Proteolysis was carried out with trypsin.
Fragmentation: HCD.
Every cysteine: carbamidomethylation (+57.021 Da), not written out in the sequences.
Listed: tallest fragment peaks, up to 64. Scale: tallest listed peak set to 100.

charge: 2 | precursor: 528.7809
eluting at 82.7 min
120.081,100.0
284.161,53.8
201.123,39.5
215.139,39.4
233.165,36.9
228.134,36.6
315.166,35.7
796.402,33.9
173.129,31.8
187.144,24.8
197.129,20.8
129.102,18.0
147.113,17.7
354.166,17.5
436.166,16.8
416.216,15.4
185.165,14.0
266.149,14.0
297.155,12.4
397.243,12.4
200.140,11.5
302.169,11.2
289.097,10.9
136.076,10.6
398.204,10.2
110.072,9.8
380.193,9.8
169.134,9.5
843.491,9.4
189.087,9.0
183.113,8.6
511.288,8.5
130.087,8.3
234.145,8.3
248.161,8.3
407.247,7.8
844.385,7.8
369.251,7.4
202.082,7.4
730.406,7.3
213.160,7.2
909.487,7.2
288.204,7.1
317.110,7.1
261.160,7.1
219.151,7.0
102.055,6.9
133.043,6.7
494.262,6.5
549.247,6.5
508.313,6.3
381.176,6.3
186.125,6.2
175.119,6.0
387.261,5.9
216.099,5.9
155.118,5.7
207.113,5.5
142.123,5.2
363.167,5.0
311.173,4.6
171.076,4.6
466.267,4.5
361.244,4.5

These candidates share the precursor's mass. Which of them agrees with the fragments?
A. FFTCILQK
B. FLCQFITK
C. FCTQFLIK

It is B, FLCQFITK. How many b and y ions match? 2 for A, 8 for B and 2 for C.

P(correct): 0.99
Labelled peaks:
imm(F)	120.081
y1-H2O+	129.102
y1-NH3+	130.087
imm(C(cam))	133.043
y1+	147.113
a2+	233.165
y2+	248.161
b2+	261.160
y3+	361.244
int. CQF	436.166
y4+	508.313
b4+	549.247
y6+	796.402
y7+	909.487